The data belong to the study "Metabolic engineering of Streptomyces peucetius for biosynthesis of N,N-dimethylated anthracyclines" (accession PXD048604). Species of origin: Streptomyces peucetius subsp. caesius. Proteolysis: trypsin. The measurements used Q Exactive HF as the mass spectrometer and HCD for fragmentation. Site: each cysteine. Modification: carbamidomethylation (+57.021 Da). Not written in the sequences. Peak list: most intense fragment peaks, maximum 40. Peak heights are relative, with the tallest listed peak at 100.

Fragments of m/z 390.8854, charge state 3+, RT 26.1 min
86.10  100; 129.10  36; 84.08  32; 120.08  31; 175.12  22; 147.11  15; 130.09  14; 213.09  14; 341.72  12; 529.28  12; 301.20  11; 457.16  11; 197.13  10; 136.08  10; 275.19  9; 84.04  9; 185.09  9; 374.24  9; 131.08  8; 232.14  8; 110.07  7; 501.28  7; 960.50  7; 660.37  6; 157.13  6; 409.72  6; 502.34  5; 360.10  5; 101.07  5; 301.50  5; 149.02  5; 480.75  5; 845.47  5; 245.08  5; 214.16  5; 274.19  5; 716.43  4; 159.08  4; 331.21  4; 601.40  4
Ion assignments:
y1 +K	147.11
y3 +NL	374.24
y4 +K	502.34
y5 +V	601.40
y5²⁺	301.20
y6 +D	716.43
y7 +E	845.47
y8 +D	960.50
y8²⁺	480.75
y9²⁺ +P	529.28
y1-H2O	129.10
y1-NH3	130.09
internal-DED	360.10
internal-PDED	457.16
immonium E-H2O	84.04
immonium K-NH3	84.08
immonium L/I	86.10
Top hit: IPDEDVKNLK
Match confidence: very high, 99%
Elemental formula: C51H87N13O18; Precursor mass error: +4.4 ppm; Matched intensity: 58%; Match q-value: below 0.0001; Observed mass: 1169.634 Da; Residues whose order the peaks leave open: N8-L9